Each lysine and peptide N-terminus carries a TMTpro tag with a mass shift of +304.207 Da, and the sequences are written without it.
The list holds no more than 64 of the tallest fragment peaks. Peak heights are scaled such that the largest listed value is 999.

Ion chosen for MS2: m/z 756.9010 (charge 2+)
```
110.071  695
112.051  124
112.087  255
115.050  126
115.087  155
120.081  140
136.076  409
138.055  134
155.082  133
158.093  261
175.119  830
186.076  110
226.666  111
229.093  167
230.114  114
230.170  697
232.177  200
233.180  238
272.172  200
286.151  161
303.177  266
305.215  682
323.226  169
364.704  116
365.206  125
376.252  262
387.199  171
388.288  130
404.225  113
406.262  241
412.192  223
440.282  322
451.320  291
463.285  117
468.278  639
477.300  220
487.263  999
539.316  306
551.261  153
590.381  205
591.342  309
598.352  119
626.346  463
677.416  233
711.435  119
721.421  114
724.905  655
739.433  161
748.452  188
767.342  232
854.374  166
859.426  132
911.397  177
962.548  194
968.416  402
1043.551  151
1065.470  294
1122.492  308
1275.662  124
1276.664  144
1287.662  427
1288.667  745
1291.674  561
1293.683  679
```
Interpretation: TALSAVDM[+15.9949]TQR 99%
Modifications: oxidation on M8
Elemental formula: C56[13C]7H110N16[15N]2O22S
Precursor error: -4.2 ppm
Intensity explained: 34%
Protein: DNA-directed RNA polymerase I subunit RPA1 (POLR1A, O95602)
Residues whose order the peaks leave open: V6-D7
Annotation:
112.087 imm R-17
158.093 y1-17
175.119 y1
286.151 y2-17
303.177 y2
305.215 whole tag
387.199 y3-17
404.225 y3
406.262 b1
477.300 b2
487.263 y4-64
551.261 y4
590.381 b3
677.416 b4
724.905 prec-64^2
748.452 b5
859.426 y8-64
962.548 b7
1043.551 y10-64

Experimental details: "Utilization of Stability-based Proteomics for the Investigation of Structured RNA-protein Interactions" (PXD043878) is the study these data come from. The sample originates from Homo sapiens. Proteolysis was carried out with trypsin. Instrument: Orbitrap Exploris 480; fragmentation: HCD.